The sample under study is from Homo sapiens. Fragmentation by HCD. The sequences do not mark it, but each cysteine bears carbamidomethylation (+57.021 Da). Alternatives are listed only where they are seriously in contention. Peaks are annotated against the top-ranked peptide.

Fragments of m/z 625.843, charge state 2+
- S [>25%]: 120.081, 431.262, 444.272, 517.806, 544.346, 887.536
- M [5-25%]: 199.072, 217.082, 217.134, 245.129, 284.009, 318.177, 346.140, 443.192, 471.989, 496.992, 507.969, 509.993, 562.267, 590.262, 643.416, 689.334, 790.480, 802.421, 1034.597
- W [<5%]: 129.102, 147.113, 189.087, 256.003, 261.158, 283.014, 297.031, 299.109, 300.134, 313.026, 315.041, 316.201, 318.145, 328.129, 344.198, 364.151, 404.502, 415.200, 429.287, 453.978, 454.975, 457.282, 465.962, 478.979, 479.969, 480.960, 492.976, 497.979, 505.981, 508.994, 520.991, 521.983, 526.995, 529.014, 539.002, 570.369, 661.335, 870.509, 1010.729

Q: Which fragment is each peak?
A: [(147.113, "y1 +K"), (261.158, "y2 +N"), (318.177, "y3 +G"), (431.262, "y4 +L"), (544.346, "y5 +I"), (643.416, "y6 +V"), (790.480, "y7 +F"), (887.536, "y8 +P"), (444.272, "y8++"), (1034.597, "y9 +F"), (517.806, "y9++"), (217.082, "b2 +ES"), (364.151, "b3 +F"), (129.102, "y1-H2O"), (870.509, "y8-NH3"), (199.072, "b2-H2O"), (346.140, "b3-H2O"), (443.192, "b4-H2O"), (590.262, "b5-H2O"), (689.334, "b6-H2O"), (802.421, "b7-H2O"), (189.087, "a2"), (217.134, "internal-FP-CO"), (245.129, "internal-FP"), (344.198, "internal-PFV"), (457.282, "internal-PFVI"), (570.369, "internal-PFVIL"), (120.081, "immonium F")]

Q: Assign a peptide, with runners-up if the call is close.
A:
#1 ESFPFVILGNK - 0.99

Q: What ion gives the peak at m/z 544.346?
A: m/z 544.346 = y5; the last 5 residues (ILGNK), charge 1+.

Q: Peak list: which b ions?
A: b2 and b3.